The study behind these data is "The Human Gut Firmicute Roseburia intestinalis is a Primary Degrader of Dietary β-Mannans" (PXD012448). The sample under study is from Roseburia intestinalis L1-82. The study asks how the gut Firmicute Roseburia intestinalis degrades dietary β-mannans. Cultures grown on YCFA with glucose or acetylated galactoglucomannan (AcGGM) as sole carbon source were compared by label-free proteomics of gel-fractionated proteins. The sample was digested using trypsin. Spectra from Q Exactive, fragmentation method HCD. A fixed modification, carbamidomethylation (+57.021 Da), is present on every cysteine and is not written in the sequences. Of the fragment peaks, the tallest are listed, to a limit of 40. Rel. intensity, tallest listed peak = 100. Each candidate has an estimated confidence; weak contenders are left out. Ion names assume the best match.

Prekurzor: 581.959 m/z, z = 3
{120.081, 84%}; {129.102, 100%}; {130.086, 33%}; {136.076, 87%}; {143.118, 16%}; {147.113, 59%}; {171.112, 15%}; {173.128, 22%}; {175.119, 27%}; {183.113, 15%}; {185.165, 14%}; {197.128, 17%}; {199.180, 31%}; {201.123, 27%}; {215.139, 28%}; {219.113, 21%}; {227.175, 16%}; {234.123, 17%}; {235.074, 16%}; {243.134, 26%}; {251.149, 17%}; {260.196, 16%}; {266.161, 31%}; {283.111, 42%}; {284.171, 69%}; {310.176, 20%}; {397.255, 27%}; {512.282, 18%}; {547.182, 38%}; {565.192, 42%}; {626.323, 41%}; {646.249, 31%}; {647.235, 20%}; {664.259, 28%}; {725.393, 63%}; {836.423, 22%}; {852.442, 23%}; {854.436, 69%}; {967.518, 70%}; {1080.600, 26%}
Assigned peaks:
- 129.102: y1-H2O
- 130.086: y1-NH3
- 147.113: y1
- 173.128: int. TV-CO
- 183.113: int. TV-H2O
- 199.180: int. IL-CO
- 201.123: int. TV
- 215.139: int. LE-CO
- 227.175: int. IL
- 235.074: b2
- 243.134: int. LE
- 251.149: int. LH
- 266.161: y2-H2O
- 284.171: y2
- 397.255: y3
- 512.282: y4
- 547.182: b5-H2O
- 565.192: b5
- 626.323: y5
- 646.249: b6-H2O
- 647.235: b6-NH3
- 664.259: b6
- 725.393: y6
- 836.423: y7-H2O
- 854.436: y7
- 967.518: y8
- 1080.600: y9
Putative peptide: M(ox)SDNTVILEVNDLHK
How sure: 99%
Alternatives: none in contention
Modifications: oxidation on M1
Elemental formula: C73H122N20O27S
Theoretical neutral mass: 1742.8509 Da
Share of listed intensity explained: 71%
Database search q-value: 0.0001
Measured neutral mass: 1742.855 Da
Residues whose order the peaks leave open: M1-S2, D3-T5